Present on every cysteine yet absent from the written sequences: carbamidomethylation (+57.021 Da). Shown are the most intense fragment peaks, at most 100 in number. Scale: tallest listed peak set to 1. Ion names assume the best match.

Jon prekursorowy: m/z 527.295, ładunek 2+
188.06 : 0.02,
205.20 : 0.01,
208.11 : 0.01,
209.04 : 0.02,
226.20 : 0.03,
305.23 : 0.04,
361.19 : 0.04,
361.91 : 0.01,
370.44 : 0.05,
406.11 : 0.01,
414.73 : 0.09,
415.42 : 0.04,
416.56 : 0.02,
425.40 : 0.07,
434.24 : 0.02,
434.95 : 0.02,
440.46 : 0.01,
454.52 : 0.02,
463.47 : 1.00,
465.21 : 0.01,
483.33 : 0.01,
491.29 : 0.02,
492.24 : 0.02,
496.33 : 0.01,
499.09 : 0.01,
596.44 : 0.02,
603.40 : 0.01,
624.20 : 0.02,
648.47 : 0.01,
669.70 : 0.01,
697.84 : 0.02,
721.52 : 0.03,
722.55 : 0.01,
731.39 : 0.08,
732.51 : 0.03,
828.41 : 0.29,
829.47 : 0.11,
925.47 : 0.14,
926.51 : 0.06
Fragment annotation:
* 226.20 = b2
* 305.23 = b3-H2O
* 414.73 = y6++
* 425.40 = b7++
* 434.24 = b4-NH3
* 463.47 = y7++
* 731.39 = y5
* 732.51 = y5 M+1
* 828.41 = y6
* 829.47 = y6 M+1
* 925.47 = y7
* 926.51 = y7 M+1
First choice: KPPQRLEW
Posterior probability: 99%
Molecular formula: C49H76N14O12 | Monoisotopic mass: 1052.5767 Da | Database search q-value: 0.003 | Source protein: Advanced glycosylation end product-specific receptor (AGER, Q15109) | Location: 44-51 | Residues the ladder does not order: Q4-E7

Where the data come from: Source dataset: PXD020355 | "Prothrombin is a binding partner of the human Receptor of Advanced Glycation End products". The sample was prepared from Homo sapiens. Experimental condition: material: plasma; extract: pull-down eluate, SDS-PAGE gel band, trypsin and chymotrypsin in-gel digest; fraction: gel spot 14. Proteins were digested with chymotrypsin. Setup: LTQ Orbitrap, CID. Fragment masses are of low resolution, good to about 0.5 m/z.